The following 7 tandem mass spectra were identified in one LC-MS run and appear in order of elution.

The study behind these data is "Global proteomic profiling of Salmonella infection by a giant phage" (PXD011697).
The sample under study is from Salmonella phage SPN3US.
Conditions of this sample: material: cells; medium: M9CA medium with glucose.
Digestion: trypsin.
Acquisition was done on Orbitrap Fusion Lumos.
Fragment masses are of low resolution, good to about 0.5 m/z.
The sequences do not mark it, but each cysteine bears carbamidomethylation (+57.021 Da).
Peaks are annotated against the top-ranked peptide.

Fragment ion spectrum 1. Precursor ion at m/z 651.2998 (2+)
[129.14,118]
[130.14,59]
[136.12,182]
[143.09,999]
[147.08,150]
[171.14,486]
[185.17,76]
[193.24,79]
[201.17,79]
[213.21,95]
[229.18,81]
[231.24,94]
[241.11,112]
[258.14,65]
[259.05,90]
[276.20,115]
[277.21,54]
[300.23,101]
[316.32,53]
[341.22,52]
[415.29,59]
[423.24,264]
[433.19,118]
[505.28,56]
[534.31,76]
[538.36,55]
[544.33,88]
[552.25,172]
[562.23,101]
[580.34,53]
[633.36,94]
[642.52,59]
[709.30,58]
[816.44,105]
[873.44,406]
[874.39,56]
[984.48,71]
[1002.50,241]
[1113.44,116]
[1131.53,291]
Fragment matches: 129.14 y1-H2O, 136.12 imm. Y, 143.09 a2, 147.08 y1, 171.14 b2, 258.14 y2-H2O, 276.20 y2, 300.23 b3, 423.24 y3, 534.31 y4-H2O, 552.25 y4, 642.52 precursor-H2O²⁺, 816.44 y6, 873.44 y7, 874.39 y7 isotope, 984.48 y8-H2O, 1002.50 y8, 1113.44 y9-H2O, 1131.53 y9
Sequences that fit: {"AVEEGYTEFEK": "firm"}
Bonds covered: 8 of 10

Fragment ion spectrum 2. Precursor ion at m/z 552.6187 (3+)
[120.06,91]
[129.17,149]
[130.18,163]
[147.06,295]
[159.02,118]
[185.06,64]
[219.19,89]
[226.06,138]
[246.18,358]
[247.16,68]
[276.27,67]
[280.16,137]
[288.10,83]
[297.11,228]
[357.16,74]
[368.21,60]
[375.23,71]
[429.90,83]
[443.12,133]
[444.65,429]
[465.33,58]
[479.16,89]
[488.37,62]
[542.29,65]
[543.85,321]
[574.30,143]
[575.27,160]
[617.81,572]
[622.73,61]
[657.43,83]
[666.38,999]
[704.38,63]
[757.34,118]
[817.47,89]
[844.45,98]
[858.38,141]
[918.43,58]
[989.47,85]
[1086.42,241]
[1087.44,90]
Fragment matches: 120.06 imm. F, 129.17 y1-H2O, 147.06 y1, 226.06 b2, 246.18 y2, 288.10 y5²⁺, 297.11 a3, 357.16 y3-H2O, 375.23 y3, 444.65 y12³⁺, 574.30 y10²⁺, 575.27 y5, 617.81 y11²⁺, 657.43 y12-H2O²⁺, 666.38 y12²⁺, 844.45 y8
Sequences that fit: {"(pyro)-QNVPSFRPGDTVEVK": "firm"}
Bonds covered: 9 of 14

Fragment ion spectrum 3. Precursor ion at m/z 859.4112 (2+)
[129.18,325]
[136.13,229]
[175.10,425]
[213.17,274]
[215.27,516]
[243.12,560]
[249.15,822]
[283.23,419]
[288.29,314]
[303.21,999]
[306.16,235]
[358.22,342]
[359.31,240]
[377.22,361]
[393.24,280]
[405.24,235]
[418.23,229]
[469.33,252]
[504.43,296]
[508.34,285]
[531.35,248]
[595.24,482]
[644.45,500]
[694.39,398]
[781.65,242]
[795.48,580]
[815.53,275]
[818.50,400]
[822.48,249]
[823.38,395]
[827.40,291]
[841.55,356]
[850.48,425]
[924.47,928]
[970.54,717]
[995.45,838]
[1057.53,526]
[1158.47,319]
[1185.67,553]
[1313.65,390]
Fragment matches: 175.10 y1, 249.15 b2, 303.21 y2, 306.16 b3, 377.22 a4, 405.24 b4, 418.23 y3, 531.35 y4, 644.45 y5, 827.40 b10-H2O, 850.48 precursor-H2O²⁺, 970.54 y8, 1057.53 y9, 1185.67 y11, 1313.65 y13
Sequences that fit: {"M(ox)TGVGAGASPNDLLDQR": "firm"}
Bonds covered: 11 of 16

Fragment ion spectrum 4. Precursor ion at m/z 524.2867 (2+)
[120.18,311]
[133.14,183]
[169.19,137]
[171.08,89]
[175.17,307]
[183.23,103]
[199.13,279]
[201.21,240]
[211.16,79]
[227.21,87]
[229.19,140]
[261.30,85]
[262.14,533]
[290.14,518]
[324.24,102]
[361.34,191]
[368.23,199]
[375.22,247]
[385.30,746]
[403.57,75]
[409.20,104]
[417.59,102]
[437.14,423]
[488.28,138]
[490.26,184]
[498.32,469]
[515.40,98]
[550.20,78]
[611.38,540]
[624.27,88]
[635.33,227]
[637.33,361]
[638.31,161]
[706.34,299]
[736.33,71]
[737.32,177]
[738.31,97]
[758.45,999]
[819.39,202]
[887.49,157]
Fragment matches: 120.18 imm. F, 133.14 a1, 175.17 y1, 262.14 a2, 290.14 b2, 368.23 y3-NH3, 385.30 y3, 409.20 a3, 437.14 b3, 498.32 y4, 515.40 precursor-H2O²⁺, 550.20 b4, 611.38 y5, 635.33 a5, 758.45 y6, 887.49 y7
Sequences that fit: {"CEFLIPIR": "firm"}
Bonds covered: 6 of 7

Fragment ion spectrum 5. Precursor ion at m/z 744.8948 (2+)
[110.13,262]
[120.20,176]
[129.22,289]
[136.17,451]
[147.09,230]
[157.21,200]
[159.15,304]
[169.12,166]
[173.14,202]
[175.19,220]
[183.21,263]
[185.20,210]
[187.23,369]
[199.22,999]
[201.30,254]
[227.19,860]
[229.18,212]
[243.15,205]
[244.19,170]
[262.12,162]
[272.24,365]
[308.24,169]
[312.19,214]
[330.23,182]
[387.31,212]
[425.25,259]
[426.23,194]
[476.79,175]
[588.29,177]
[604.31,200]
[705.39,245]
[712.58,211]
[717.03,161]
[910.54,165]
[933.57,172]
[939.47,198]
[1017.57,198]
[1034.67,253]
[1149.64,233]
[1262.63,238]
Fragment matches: 129.22 y1-H2O, 147.09 y1, 199.22 a2, 227.19 b2, 312.19 a3, 604.31 y5, 705.39 y6, 933.57 y8, 1017.57 y9-NH3, 1034.67 y9, 1149.64 y10, 1262.63 y11
Sequences that fit: {"ILLDTDLTAEQEK": "firm"}
Bonds covered: 7 of 12

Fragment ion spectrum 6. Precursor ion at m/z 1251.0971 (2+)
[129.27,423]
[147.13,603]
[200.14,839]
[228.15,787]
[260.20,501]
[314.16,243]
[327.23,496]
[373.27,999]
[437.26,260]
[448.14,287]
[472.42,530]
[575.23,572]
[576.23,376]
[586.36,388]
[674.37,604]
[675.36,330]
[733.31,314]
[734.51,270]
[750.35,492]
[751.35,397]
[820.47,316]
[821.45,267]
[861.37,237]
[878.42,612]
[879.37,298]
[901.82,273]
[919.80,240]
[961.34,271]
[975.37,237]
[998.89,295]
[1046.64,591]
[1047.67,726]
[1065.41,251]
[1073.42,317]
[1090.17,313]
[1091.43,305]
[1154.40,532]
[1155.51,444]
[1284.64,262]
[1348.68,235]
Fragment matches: 147.13 y1, 200.14 a2, 228.15 b2, 260.20 y2, 327.23 b3, 373.27 y3, 472.42 y4, 586.36 y5, 674.37 y12²⁺, 733.31 b7-NH3 or y6, 750.35 b7, 820.47 y7, 861.37 b8-NH3, 878.42 b8, 879.37 b8 isotope, 1046.64 y9, 1065.41 b19²⁺, 1154.40 b10, 1155.51 b10 isotope
Sequences that fit: {"NIVDGNHQM(ox)EPGM(ox)PESFNVLLK": "firm"}
Bonds covered: 12 of 21

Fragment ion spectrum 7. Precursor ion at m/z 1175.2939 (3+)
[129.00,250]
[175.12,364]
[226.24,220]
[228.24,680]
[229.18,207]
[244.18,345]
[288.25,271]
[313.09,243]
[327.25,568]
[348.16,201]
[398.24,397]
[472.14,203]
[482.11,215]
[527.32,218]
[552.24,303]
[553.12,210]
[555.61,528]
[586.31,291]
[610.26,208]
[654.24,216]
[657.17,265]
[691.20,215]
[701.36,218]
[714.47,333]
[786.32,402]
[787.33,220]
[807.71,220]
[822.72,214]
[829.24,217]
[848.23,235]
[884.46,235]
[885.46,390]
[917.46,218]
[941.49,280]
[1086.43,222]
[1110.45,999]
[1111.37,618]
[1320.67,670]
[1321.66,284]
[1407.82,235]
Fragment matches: 175.12 y1, 228.24 b2, 288.25 y2, 327.25 b3, 398.24 b4, 552.24 b6, 586.31 y5, 786.32 y7, 787.33 y7 isotope, 885.46 y8, 941.49 y18²⁺, 1110.45 y11, 1111.37 y11 isotope, 1320.67 y13, 1321.66 y13 isotope, 1407.82 y14
Sequences that fit: {"LNVAPGLLNDAFISAM(ox)AEICSPLPGAVSLLNAIR": "good"}
Bonds covered: 13 of 33